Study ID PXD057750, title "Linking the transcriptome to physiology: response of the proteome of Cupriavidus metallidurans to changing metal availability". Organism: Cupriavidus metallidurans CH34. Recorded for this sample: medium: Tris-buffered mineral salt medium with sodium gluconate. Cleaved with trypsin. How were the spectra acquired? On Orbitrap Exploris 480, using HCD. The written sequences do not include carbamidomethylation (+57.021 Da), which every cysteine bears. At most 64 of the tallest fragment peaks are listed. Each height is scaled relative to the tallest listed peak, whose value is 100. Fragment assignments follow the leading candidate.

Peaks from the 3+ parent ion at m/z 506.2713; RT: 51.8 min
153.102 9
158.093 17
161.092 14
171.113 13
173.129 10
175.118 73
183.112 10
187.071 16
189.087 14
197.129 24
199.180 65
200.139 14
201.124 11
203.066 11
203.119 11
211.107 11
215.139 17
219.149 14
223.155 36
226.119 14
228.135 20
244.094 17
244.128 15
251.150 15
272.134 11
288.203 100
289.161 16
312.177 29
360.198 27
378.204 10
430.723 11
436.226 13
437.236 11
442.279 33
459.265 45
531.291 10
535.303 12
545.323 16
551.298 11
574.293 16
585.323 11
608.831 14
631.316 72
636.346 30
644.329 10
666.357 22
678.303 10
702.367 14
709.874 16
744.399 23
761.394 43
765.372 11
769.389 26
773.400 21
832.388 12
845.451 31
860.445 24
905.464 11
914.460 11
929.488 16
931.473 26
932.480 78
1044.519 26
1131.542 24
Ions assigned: 932.48 is y9; 175.12 is y1; 631.32 is y6; 199.18 is a2; 459.27 is y4; 845.45 is y8; 360.20 is y3; 744.40 is y7; 773.40 is b7; 158.09 is y1-NH3; 574.29 is y5; 289.16 is y2; 702.37 is y13^2; 272.13 is y2-NH3; 914.46 is y9-H2O; 585.32 is b5; 378.20 is b7-H2O^2
Candidate sequences:
1) LLDDKSTLGDVANR: 99%
Mods: none
Molecular formula: C63H109N19O24
Monoisotopic mass: 1515.7893 Da
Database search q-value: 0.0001
From protein: Universal stress protein (uspA9, Q1LF16)
Precursor neutral mass: 1515.792 Da